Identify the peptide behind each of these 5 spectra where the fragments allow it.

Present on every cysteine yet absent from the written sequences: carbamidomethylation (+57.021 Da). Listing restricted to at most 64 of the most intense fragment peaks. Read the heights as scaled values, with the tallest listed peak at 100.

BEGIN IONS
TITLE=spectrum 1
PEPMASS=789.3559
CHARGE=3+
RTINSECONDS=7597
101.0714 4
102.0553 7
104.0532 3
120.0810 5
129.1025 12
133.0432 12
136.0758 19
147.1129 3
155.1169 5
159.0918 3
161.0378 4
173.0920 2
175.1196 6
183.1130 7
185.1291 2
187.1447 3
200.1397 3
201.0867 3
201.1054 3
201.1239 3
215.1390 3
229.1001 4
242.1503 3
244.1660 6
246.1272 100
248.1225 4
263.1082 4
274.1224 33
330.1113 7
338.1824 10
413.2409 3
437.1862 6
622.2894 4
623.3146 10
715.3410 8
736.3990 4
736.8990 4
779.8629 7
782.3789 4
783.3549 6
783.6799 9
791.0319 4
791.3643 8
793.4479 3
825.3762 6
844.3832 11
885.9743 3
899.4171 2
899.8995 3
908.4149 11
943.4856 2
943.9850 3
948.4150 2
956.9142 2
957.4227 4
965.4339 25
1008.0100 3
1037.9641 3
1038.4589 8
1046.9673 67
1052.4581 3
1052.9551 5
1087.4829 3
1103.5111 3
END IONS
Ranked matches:
#1 CIYNQEESVRFDSDVGEYR - high, 99%
Calculated mass: 2365.0281 Da
Fragment ions:
a2: 246.1272
y17^2+: 1046.9673
b2: 274.1224
y16^2+: 965.4339
imm(Y): 136.0758
a1: 133.0432
y14^2+: 844.3832
y15^2+: 908.4149
y5: 623.3146
y2: 338.1824
precursor-17^3+: 783.6799
y17-17^2+: 1038.4589
y12^2+: 715.3410
y13^2+: 779.8629
imm(E): 102.0553
precursor-18^3+: 783.3549
y7: 825.3762
y1: 175.1196
b3: 437.1862
imm(F): 120.0810
imm(Q): 101.0714
y16-17^2+ 13C: 957.4227
y10^2+: 622.2894
y15-17^2+: 899.8995
y17-18^2+: 1037.9641
y18^2+: 1103.5111
y16-17^2+: 956.9142

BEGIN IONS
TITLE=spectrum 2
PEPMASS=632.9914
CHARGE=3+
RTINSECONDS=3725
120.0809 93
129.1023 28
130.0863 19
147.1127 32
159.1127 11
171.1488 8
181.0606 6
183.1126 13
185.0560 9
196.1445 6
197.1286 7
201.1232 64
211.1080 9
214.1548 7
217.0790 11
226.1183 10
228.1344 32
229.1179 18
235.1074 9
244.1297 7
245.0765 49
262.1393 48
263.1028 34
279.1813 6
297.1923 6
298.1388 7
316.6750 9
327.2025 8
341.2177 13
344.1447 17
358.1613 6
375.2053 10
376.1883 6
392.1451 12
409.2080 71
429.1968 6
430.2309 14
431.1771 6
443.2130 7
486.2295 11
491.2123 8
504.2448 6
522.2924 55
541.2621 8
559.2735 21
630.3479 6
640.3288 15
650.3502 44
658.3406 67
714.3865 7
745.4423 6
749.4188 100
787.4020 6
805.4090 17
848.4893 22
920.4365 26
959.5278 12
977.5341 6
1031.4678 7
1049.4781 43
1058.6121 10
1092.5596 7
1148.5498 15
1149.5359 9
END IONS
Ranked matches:
#1 KSVDEVFDEVVQIFDK - high, 99%
Calculated mass: 1895.9517 Da
Taxon: Homo sapiens
Fragment ions:
y6: 749.4188
imm(F): 120.0809
y3: 409.2080
b6: 658.3406
int EV-28: 201.1232
y4: 522.2924
int DE: 245.0765
y2: 262.1393
y5: 650.3502
b9: 1049.4781
int FD: 263.1028
int VQ: 228.1344
y1: 147.1127
y1-18: 129.1023
b8: 920.4365
y7: 848.4893
b5: 559.2735
y1-17: 130.0863
int EV: 229.1179
b7: 805.4090
int VDE: 344.1447
b6-18: 640.3288
b10: 1148.5498
b4: 430.2309
int VQI: 341.2177
int FDE: 392.1451
y8-18: 959.5278
int EV-18: 211.1080
int FD-28: 235.1074
y5-18^2+: 316.6750
int DEVF: 491.2123
int VVQ: 327.2025
b5-18: 541.2621
y9: 1092.5596
int VDEV: 443.2130
b9-18: 1031.4678
y2-18: 244.1297
a6: 630.3479
int EVF: 376.1883
y8: 977.5341
int SVDE: 431.1771
int QIFD: 504.2448
b3-18: 297.1923
b7-18: 787.4020

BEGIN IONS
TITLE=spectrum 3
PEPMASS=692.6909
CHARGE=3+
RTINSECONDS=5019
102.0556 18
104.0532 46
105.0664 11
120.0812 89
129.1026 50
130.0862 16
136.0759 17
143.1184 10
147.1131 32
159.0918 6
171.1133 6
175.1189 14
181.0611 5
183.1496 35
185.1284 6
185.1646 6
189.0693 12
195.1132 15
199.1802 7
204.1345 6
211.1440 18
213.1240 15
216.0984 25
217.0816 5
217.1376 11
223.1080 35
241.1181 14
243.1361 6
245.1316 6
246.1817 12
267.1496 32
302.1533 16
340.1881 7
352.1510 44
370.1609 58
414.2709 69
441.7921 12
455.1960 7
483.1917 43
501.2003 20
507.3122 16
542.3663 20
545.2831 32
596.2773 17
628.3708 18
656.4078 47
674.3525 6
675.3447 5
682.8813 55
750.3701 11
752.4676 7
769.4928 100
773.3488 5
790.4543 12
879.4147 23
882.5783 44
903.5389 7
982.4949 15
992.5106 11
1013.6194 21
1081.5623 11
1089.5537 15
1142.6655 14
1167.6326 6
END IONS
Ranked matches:
#1 N(+0.98)FNCRQLEMILNKPGLK - low, 50%
#2 NFNCRQ(+0.98)LEMILNKPGLK - very low, 20%
#3 NFN(+0.98)CRQLEMILNKPGLK - very low, 15%
#4 other - very low, 15%
The doubt is over which residue is modified.
Taxon: Homo sapiens
Fragment ions for the first candidate:
y7: 769.4928
imm(F): 120.0812
y4: 414.2709
y1-18: 129.1026
y6: 656.4078
imm(M): 104.0532
y8: 882.5783
y1: 147.1131
y9: 1013.6194
y5: 542.3663
imm(E): 102.0556
y11^2+: 628.3708
y1-17: 130.0862
y9^2+: 507.3122
y10: 1142.6655
y8^2+: 441.7921
y7-17: 752.4676

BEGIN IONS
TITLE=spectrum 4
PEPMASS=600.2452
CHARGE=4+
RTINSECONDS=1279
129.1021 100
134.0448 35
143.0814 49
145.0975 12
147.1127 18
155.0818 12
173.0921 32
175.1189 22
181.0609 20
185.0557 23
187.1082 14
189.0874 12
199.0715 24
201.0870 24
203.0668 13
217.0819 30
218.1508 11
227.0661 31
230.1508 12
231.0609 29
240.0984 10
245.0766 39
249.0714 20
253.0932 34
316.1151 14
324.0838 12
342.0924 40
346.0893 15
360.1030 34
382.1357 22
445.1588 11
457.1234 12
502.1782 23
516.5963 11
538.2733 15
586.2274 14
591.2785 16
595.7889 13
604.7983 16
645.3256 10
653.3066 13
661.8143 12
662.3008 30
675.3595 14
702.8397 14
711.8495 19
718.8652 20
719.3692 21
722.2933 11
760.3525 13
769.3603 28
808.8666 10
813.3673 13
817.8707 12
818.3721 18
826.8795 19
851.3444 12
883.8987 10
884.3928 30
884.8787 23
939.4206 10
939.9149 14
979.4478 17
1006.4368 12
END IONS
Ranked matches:
#1 AAEDDEDDDVDTKKQ(+0.98)KTDEDD - medium, 75%
#2 AAEDDEDDDVDTKKQKTDEDD as its M+1 isotope - very low, 15%
Either deamidation, or the instrument picked a heavier isotope.
Taxon: Homo sapiens
Fragment ions for the first candidate:
b2: 143.0814
y1: 134.0448
y3-18: 360.1030
y11^2+: 662.3008
y2-18: 231.0609
b5: 502.1782
y2: 249.0714
int DDD: 346.0893
int AED: 316.1151
int DDDV: 445.1588

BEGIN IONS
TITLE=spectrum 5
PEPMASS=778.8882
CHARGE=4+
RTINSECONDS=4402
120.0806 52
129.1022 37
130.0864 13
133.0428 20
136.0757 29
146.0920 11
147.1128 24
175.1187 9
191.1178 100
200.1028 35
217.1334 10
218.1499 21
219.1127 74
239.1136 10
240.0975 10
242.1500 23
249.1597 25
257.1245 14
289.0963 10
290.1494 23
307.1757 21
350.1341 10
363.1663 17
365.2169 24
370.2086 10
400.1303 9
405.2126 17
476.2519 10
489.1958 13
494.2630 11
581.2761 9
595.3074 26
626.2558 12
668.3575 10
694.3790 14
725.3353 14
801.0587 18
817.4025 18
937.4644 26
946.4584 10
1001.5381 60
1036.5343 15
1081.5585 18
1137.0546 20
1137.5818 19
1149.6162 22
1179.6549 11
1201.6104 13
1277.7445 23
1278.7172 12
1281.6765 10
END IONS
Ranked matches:
#1 AFAQYLQQCPFEDHVKLVNEVTEFAK as its M+1 isotope - fairly high, 90%
Calculated mass: 3110.5172 Da
Taxon: Homo sapiens
Fragment ions:
a2: 191.1178
b2: 219.1127
imm(F): 120.0806
y1-18: 129.1022
int AQ: 200.1028
imm(Y): 136.0757
y8: 937.4644
y5: 595.3074
y3: 365.2169
y1: 147.1128
b3: 290.1494
int LQ: 242.1500
y10: 1149.6162
y2: 218.1499
y19-17^2+: 1137.0546
imm(C(cam)): 133.0428
int QYL: 405.2126
int AQY: 363.1663
y9: 1036.5343
int QQ: 257.1245
y6: 694.3790
int PFED: 489.1958
y1-17: 130.0864
int PFEDH: 626.2558
y4: 494.2630
y4-18: 476.2519
int LQQ: 370.2086
int QC: 289.0963
b5: 581.2761

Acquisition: The sample material stems from Homo sapiens. Method used for fragmentation: HCD.